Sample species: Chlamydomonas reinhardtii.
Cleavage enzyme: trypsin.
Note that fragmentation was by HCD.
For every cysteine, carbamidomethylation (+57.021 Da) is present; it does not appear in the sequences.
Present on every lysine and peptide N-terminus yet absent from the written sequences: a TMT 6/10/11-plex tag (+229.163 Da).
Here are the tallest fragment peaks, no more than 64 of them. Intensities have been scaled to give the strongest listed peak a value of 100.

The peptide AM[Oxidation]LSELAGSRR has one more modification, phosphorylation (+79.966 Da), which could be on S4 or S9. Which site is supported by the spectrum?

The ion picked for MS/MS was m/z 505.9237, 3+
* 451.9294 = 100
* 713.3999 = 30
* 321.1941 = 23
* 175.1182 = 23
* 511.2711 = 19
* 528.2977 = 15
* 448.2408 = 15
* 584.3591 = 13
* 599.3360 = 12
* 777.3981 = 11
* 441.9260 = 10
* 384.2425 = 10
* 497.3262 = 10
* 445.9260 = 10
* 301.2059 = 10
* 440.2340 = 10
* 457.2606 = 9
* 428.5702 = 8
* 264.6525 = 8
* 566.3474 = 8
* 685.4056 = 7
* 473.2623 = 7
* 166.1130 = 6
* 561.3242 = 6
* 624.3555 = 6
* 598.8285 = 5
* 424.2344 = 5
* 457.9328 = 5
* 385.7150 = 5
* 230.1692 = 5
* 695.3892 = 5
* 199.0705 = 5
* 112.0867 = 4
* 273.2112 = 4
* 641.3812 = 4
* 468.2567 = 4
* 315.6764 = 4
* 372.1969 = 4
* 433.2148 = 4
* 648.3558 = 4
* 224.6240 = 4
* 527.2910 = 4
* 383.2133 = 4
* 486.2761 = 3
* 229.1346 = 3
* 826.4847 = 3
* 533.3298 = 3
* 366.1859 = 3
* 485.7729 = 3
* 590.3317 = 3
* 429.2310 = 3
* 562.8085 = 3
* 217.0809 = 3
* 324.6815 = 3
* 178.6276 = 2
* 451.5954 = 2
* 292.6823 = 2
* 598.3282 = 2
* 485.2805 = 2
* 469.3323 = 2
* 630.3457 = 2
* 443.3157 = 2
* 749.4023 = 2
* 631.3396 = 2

The modification is assigned to S9: AM[Oxidation]LSELAGS[Phospho]RR. It is S9, and not S4, that fits b4 at 648.3558 and b5 at 777.3981.

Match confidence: very strong, 99%
Peaks accounted for: 175.12 y1 +R; 166.11 y2++ +R; 301.21 b1 +A; 448.24 b2 +M[Oxidation]; 561.32 b3 +L; 648.36 b4 +S; 777.40 b5 +E; 457.26 y4-H3PO4; 229.13 y4-H3PO4++; 528.30 y5-H3PO4; 264.65 y5-H3PO4++; 641.38 y6-H3PO4; 321.19 y6-H3PO4++; 385.72 y7-H3PO4++; 429.23 y8-H3PO4++; 485.77 y9-H3PO4++; 384.24 b2-CH4SO; 497.33 b3-CH4SO; 584.36 b4-CH4SO; 630.35 b4-H2O; 713.40 b5-CH4SO; 826.48 b6-CH4SO; 273.21 a1; 533.33 a3; 749.40 a5; 473.26 p-H3PO4+++; 112.09 imm(R-NH3); 230.17 tag ion; 486.28 y9-H3PO4++ 13C